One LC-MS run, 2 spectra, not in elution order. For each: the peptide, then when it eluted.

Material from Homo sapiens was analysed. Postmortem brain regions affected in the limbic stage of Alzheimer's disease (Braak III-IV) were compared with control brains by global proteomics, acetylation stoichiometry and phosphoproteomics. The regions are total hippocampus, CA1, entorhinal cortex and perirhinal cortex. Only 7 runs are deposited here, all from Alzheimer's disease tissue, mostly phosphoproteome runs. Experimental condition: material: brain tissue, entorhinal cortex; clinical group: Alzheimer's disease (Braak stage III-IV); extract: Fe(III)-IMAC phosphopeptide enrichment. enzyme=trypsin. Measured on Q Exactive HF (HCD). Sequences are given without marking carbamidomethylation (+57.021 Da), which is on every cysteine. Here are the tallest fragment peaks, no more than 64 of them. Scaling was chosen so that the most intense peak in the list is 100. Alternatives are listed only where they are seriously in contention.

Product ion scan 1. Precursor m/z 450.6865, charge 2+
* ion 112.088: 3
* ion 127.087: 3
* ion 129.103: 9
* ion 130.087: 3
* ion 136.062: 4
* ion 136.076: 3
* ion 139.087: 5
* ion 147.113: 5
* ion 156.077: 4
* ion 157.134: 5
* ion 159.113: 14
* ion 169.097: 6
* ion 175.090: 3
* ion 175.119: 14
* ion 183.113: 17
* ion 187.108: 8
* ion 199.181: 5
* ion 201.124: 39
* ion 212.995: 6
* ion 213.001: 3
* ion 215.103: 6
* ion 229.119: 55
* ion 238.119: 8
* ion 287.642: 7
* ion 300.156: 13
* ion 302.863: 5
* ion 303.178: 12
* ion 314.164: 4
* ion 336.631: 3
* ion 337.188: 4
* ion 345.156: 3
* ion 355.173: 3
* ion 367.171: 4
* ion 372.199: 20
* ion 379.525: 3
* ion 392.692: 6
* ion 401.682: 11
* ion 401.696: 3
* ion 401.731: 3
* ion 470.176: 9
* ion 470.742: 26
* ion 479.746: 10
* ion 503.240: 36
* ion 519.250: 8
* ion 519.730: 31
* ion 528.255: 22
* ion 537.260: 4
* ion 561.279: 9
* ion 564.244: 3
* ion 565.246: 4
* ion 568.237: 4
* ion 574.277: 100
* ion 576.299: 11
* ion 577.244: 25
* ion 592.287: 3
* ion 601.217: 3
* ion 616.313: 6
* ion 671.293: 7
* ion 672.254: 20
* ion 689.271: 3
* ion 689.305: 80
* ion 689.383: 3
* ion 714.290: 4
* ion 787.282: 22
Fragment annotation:
y1 +R 175.119
y2 +Q 303.178
y3 +S(ph) 470.176
y4 +M 601.217
y5 +A 672.254
y5^2+ 336.631
y6 +D 787.282
b2 +LD 229.119
b3 +A 300.156
y3-H3PO4 372.199
y4-H3PO4 503.240
y5-H3PO4 574.277
y5-H3PO4^2+ 287.642
y6-H3PO4 689.305
y6-H3PO4^2+ 345.156
a2 201.124
precursor-H3PO4^2+ 401.696
immonium R-NH3 112.088
Assignment: LDAMS(ph)QR
Reliability: confident
RT (min): 28.9

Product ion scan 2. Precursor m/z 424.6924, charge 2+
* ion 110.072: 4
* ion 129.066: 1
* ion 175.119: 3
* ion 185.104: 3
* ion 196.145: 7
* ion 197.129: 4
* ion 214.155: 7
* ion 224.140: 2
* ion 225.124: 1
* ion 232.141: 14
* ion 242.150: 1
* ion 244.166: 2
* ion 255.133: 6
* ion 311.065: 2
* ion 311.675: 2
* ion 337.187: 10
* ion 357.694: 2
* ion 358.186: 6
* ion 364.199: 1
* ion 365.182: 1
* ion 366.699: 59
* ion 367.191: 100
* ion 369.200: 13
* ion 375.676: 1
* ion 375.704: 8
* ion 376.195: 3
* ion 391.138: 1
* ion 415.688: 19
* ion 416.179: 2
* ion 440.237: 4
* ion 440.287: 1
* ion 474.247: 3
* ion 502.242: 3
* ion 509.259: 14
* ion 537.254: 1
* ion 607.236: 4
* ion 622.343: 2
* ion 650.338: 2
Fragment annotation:
y1 +R 175.119
y2 +G 232.141
y3 +H 369.200
y4 +A 440.237
y5 +S(ph) 607.236
b2 +QI 242.150
y5-H3PO4 509.259
y5-H3PO4^2+ 255.133
y6-H3PO4 622.343
y6-H3PO4^2+ 311.675
b2-H2O 224.140
b2-NH3 225.124
b3-H2O 391.138
a2 214.155
precursor-H3PO4^2+ 375.704
precursor-H2O^2+ 415.688
precursor-NH3^2+ 416.179
immonium H 110.072
Assignment: QIS(ph)AHGR
Reliability: confident
RT (min): 14.3